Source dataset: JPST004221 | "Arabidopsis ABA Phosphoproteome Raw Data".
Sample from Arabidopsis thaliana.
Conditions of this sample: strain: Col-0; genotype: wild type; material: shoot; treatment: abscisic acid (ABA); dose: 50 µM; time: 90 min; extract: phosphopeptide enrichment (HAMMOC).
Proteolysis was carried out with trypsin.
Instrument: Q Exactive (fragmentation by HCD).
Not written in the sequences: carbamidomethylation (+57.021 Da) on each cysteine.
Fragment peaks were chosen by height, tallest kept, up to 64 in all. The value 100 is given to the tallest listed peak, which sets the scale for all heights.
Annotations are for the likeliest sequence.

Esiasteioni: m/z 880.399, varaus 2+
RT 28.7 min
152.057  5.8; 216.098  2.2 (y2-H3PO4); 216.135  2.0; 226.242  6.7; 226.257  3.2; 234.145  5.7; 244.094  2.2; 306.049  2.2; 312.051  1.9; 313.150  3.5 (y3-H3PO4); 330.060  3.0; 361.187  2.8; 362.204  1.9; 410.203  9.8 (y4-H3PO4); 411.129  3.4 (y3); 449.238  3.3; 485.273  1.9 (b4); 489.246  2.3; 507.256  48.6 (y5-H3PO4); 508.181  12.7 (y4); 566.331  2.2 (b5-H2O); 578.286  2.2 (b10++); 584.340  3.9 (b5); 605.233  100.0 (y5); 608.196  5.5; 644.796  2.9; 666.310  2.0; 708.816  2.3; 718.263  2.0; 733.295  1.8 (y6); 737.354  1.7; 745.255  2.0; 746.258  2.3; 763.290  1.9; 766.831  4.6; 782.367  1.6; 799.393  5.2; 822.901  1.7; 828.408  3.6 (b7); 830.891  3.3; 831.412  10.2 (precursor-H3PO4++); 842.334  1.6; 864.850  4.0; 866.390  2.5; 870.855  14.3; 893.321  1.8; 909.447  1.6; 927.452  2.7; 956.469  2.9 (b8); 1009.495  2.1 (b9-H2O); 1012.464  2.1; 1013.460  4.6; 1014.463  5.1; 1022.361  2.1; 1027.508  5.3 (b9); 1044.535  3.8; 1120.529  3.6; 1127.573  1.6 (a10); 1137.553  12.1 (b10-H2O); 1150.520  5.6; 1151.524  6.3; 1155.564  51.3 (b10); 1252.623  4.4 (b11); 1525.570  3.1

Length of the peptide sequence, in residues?
Peptide length = 15 residues.

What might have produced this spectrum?
EVQKVDEQAQPPPS[+79.9663]Q
Confidence in the match: very high, 99%